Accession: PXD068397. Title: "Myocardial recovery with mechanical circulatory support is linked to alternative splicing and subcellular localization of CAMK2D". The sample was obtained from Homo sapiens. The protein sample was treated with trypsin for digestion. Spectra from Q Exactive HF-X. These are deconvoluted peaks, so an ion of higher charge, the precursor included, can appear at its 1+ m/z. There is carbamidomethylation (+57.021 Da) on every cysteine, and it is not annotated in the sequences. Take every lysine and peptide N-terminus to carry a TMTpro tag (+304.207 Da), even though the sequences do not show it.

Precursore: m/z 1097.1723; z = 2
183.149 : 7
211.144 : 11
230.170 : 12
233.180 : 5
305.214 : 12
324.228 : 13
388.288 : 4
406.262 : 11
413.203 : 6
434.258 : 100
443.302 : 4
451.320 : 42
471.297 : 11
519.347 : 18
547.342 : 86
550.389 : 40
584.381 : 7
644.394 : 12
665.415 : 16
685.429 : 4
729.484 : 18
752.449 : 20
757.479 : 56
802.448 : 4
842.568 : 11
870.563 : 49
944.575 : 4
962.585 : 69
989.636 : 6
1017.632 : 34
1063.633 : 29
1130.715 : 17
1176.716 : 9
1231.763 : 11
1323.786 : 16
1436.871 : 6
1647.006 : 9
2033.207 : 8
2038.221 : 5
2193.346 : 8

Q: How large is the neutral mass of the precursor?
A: Applying (m/z − 1.00728) × 2 yields 2192.330 Da.

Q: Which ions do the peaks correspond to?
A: 451.320 y(1) +K; 550.389 y(2) +V; 665.415 y(3) +D; 752.449 y(4) +S; 962.585 y(6) +PL; 1063.633 y(7) +T; 1176.716 y(8) +I; 1323.786 y(9) +F; 1436.871 y(10) +I; 1647.006 y(12) +PL; 434.258 b(1) +E; 547.342 b(2) +L; 644.394 b(3) +P; 757.479 b(4) +L; 870.563 b(5) +I; 1017.632 b(6) +F; 1130.715 b(7) +I; 1231.763 b(8) +T; 944.575 y(6)-H2O; 406.262 a(1); 519.347 a(2); 729.484 a(4); 842.568 a(5); 989.636 a(6); 2193.346 precursor; 183.149 LP-CO internal; 211.144 LP internal; 324.228 LPL internal; 413.203 PLSD internal; 471.297 PLIF internal; 584.381 PLIFI internal; 685.429 PLIFIT internal; 305.214 whole tag

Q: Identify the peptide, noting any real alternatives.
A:
1. ELPLIFITPLSDVK (99%)

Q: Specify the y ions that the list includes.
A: y1, y2, y3, y4, y6, y7, y8, y9, y10 and y12.

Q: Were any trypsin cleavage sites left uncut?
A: None present.